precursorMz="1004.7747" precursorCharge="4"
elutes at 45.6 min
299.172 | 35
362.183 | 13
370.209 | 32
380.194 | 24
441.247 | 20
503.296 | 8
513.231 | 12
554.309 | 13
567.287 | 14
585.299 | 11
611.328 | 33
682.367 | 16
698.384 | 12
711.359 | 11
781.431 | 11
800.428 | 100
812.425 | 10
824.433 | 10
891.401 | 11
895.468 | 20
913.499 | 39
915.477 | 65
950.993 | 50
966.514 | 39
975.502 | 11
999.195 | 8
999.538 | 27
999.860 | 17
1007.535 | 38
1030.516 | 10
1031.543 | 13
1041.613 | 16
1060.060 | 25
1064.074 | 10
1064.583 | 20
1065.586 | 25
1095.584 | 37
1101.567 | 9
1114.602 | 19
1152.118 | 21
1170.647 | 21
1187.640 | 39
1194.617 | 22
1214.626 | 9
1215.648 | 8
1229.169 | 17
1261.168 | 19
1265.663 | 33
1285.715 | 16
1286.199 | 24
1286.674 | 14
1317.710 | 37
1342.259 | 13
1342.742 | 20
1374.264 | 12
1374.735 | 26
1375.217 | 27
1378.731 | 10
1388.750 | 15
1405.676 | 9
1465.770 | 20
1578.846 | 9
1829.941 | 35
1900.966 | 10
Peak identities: y4 503.30; y7 +PAE 800.43; y9 +KI 1041.61; y10 +E 1170.65; y11 +F 1317.71; y12 +A 1388.75; y16 1829.94; y16++ 915.48; y17 +A 1900.97; y17++ 950.99; y18++ +L 1007.54; y19++ +L 1064.07; y20++ +T 1114.60; b3 +(cam)-AAV 299.17; b4 +A 370.21; b5 +A 441.25; b7 +SG 585.30; b8 +L 698.38; b9 +N 812.43; b7-H2O 567.29; b10-H2O 895.47; PTNEA internal 513.23; y19++ M+1 1064.58
Candidates, best first:
- (cam)-AAVAASGLNTLLEGDGQYTLLAPTNEAFEKIPAETLNR - toss-up

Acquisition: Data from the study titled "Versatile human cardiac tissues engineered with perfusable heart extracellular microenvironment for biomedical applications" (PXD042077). Source species: Sus scrofa domesticus. Decellularized porcine heart extracellular matrix (HEM) hydrogel, used as a scaffold for engineered human cardiac tissues, was profiled by bottom-up proteomics. The design tests reproducibility across production batches from one donor (A#1–A#3) and across different donor hearts (A, B, C). Porcine hearts decellularized and processed to ECM hydrogel; bottom-up proteomics digestion; LC-MS/MS on Q Exactive HF. Conditions of this sample: material: decellularized heart extracellular matrix hydrogel. Proteolysis: trypsin. Run on Q Exactive HF, fragmented with HCD.